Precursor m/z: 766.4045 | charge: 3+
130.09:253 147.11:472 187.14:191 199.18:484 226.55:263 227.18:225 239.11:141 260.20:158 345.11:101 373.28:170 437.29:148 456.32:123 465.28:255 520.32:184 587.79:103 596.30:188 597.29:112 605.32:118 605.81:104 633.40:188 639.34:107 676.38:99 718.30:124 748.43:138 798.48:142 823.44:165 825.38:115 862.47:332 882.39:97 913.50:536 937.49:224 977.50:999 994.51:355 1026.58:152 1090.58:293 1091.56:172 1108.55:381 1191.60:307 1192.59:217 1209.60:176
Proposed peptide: ITHRIHW[+3.9949]ESASLLRSEETK (30%)
Fragment matches: 130.09 y1-NH3; 147.11 y1; 187.14 a2; 862.47 y7

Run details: The enzyme used for digestion was trypsin. MS/MS acquired on Orbitrap Exploris 480.